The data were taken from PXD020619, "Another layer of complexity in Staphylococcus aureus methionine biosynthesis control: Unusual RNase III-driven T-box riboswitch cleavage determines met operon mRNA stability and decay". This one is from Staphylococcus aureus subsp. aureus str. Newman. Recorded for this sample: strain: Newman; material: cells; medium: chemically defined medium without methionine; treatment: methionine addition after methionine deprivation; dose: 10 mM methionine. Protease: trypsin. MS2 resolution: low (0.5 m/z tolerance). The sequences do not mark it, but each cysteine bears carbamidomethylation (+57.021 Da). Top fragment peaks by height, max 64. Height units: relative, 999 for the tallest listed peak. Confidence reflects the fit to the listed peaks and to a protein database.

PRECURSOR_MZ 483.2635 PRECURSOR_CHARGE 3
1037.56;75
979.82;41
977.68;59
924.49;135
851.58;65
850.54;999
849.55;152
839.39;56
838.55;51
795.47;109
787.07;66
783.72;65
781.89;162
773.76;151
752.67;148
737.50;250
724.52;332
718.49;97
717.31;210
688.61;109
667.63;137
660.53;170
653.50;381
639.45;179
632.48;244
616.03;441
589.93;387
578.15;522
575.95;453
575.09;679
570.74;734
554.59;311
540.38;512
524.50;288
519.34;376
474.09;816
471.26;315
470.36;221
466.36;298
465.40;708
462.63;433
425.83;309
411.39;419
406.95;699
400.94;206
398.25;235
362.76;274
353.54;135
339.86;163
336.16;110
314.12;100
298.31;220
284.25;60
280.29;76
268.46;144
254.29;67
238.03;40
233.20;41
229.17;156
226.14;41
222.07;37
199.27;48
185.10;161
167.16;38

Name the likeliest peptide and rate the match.
1) HISQEEAELLLR[Label:13C(6)15N(4)] (prob. 99%)

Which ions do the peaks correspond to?
167.16	y1-18
185.10	y1
233.20	b2-18
280.29	y2-18
298.31	y2
362.76	b6^2 or y6^2
398.25	b7^2
411.39	y3
462.63	b8^2
519.34	b9^2
524.50	y4
632.48	b11^2
653.50	y5
724.52	y6
795.47	b7
924.49	b8
1037.56	b9